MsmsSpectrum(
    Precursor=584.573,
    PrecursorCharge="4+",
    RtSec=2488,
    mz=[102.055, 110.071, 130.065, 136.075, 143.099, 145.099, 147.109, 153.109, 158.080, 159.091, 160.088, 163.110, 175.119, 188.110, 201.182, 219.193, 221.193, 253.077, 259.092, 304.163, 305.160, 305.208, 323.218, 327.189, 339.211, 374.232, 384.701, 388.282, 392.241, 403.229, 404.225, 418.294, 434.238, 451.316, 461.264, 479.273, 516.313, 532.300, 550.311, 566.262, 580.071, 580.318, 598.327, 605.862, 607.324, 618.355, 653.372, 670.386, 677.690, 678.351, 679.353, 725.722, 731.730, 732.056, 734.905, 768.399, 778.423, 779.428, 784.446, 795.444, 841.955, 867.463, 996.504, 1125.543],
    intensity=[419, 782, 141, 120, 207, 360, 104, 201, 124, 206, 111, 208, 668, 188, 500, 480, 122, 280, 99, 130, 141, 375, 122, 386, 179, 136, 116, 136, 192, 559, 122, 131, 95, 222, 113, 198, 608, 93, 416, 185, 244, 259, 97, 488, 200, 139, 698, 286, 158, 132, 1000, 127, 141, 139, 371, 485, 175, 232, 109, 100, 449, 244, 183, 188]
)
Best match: (itraq8)-SSAEVK(itraq8)EEVDHLVER
Match confidence: very strong
Runners-up: none
Modified residues: an iTRAQ 8-plex tag on the N-terminus and an iTRAQ 8-plex tag on K6
Molecular formula: C86[13C]14H167N27[15N]2O34
Bond coverage: 14 of 14
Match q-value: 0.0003
Neutral mass: 2334.263 Da
Residues the ladder does not order: none
Ion assignments: 175.119 y1, 304.163 y2, 403.229 y3, 516.313 y4, 653.372 y5, 327.189 y5^2, 768.399 y6, 384.701 y6^2, 867.463 y7, 434.238 y7^2, 996.504 y8, 1125.543 y9, 779.428 y10^2, 392.241 b1, 479.273 b2, 550.311 b3, 679.353 b4, 778.423 b5, 605.862 b6^2, 670.386 b7^2, 734.905 b8^2, 784.446 b9^2, 841.955 b10^2, 607.324 b11^3, 461.264 b2-H2O, 532.300 b3-H2O, 580.071 prec-H2O^4, 580.318 prec-NH3^4, 259.092 EE internal, 102.055 imm(E), 110.071 imm(H)

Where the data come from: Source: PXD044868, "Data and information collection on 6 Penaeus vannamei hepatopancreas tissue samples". Sample source (organism): Penaeus vannamei. Digestion: trypsin. Note that the instrument was Q Exactive HF.